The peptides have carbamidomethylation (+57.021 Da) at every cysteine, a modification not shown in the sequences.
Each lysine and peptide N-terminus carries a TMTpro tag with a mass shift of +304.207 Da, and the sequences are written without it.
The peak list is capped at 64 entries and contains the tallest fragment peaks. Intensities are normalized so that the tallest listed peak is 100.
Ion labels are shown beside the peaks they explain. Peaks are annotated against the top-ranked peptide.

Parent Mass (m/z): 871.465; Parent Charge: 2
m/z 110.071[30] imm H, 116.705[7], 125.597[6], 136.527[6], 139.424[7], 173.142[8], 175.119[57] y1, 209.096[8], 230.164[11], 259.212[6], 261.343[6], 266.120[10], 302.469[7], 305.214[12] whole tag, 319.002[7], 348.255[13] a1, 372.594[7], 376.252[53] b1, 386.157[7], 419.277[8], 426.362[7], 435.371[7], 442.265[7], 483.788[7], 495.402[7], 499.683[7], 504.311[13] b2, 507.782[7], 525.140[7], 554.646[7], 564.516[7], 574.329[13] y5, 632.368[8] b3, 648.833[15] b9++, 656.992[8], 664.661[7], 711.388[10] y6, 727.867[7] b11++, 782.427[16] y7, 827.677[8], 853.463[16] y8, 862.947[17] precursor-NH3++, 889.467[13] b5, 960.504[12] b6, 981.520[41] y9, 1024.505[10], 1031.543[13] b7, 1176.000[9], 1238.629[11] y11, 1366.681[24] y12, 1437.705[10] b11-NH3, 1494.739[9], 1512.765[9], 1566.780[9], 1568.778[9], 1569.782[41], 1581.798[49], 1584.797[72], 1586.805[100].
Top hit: AQQEQAAHQASLR
P(correct): 99%
Other contenders: none
Mods: only the fixed ones | Elemental formula: C66[13C]7H121N23[15N]2O24 | Calculated mass: 1740.9192 Da | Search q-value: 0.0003 | Species: Homo sapiens | Measured neutral mass: 1740.915 Da

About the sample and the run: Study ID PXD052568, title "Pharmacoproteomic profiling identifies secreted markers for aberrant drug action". organism=Homo sapiens. Recorded for this sample: strain: HepaRG. Digestion of the proteins employed trypsin.